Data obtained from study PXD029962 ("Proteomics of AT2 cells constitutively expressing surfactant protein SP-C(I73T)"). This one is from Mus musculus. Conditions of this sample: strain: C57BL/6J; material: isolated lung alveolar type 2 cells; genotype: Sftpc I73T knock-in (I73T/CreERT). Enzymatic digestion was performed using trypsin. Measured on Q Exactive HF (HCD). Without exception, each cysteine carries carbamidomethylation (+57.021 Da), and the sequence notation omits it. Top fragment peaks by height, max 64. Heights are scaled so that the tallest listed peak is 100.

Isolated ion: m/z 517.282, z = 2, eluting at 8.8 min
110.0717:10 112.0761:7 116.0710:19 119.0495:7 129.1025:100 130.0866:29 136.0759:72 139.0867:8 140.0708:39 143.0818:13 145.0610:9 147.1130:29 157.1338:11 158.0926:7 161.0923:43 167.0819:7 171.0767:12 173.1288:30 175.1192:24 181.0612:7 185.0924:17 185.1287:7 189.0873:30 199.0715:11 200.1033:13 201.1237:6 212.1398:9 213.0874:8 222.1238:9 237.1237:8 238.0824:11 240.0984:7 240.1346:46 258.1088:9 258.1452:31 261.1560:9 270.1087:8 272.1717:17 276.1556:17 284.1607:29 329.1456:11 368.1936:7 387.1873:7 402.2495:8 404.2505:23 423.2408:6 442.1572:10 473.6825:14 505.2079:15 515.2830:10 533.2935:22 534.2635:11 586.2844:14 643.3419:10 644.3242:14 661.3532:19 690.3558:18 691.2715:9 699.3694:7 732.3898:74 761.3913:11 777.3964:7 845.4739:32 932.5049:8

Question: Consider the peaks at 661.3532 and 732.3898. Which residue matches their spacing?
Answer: The gap equals 71.0366 and corresponds to alanine (A), which has a residue mass of 71.0371.

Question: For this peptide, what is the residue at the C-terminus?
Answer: It is lysine (K).

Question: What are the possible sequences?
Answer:
- TSLAQEKEK, probability 99%

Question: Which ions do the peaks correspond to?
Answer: y1-H2O at 129.10 | y1-NH3 at 130.09 | y1 at 147.11 | a2 at 161.09 | b2-H2O at 171.08 | b2 at 189.09 | y2-H2O at 258.15 | y2 at 276.16 | b3-H2O at 284.16 | int(AQE) at 329.15 | int(EKE) at 387.19 | y3 at 404.25 | y7 2+ at 423.24 | y4-H2O at 515.28 | y4 at 533.29 | y5-H2O at 643.34 | y5-NH3 at 644.32 | y5 at 661.35 | y6 at 732.39 | y7 at 845.47 | y8 at 932.50

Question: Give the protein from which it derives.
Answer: Glutamyl aminopeptidase (Enpep, P16406), residues 801 to 809.